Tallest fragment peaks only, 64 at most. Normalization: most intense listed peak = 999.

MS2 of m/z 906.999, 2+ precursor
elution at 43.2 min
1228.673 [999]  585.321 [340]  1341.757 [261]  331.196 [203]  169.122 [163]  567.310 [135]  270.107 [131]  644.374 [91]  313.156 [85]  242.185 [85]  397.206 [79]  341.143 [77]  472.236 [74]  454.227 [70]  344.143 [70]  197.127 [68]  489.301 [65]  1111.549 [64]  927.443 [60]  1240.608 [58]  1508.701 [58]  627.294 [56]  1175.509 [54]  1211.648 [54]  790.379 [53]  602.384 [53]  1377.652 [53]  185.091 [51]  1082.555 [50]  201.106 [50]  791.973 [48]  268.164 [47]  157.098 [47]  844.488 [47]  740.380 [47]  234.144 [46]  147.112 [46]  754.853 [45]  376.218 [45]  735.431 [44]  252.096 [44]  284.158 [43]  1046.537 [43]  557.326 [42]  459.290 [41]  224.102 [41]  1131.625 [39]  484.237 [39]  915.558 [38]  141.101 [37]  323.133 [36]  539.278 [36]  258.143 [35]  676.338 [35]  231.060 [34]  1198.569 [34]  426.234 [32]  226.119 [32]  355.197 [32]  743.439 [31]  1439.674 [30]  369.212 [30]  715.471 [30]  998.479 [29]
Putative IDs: {"DDLKLPTDEALLTQLK": 0.99}
PTMs: none
Chemical formula: C80H137N19O28
Matched intensity: 51%
Backbone bonds with an ion: 9 of 15
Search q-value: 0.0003
From protein: Eukaryotic translation initiation factor 5A-3 (ELF5A-3, Q9C505)
Location: 112-127
Protein's organism: Arabidopsis thaliana
Measured neutral mass: 1811.983 Da
Ions assigned:
1228.673 [999](y11)  585.321 [340](b5)  1341.757 [261](y12)  331.196 [203](n/a)  169.122 [163](n/a)  567.310 [135](b5-H2O)  270.107 [131](n/a)  644.374 [91](n/a)  313.156 [85](n/a)  242.185 [85](y2-H2O)  397.206 [79](n/a)  341.143 [77](n/a)  472.236 [74](b4)  454.227 [70](b4-H2O)  344.143 [70](b3)  197.127 [68](n/a)  489.301 [65](y4)  1111.549 [64](n/a)  927.443 [60](n/a)  1240.608 [58](n/a)  1508.701 [58](n/a)  627.294 [56](PTDEAL internal)  1175.509 [54](n/a)  1211.648 [54](y11-NH3)  790.379 [53](n/a)  602.384 [53](y5)  1377.652 [53](n/a)  185.091 [51](n/a)  1082.555 [50](n/a)  201.106 [50](n/a)  791.973 [48](y14 2+)  268.164 [47](n/a)  157.098 [47](n/a)  844.488 [47](n/a)  740.380 [47](n/a)  234.144 [46](n/a)  147.112 [46](y1)  754.853 [45](n/a)  376.218 [45](n/a)  735.431 [44](y13 2+)  252.096 [44](n/a)  284.158 [43](n/a)  1046.537 [43](n/a)  557.326 [42](a5)  459.290 [41](n/a)  224.102 [41](n/a)  1131.625 [39](y10)  484.237 [39](n/a)  915.558 [38](n/a)  141.101 [37](n/a)  323.133 [36](n/a)  539.278 [36](n/a)  258.143 [35](n/a)  676.338 [35](n/a)  231.060 [34](b2)  1198.569 [34](n/a)  426.234 [32](n/a)  226.119 [32](n/a)  355.197 [32](n/a)  743.439 [31](n/a)  1439.674 [30](n/a)  369.212 [30](n/a)  715.471 [30](y6)  998.479 [29](n/a)

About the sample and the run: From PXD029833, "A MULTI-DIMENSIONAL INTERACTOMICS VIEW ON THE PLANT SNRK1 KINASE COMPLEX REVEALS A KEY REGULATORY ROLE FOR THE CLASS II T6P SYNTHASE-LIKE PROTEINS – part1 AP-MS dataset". The sample was prepared from Arabidopsis thaliana. Digest: trypsin.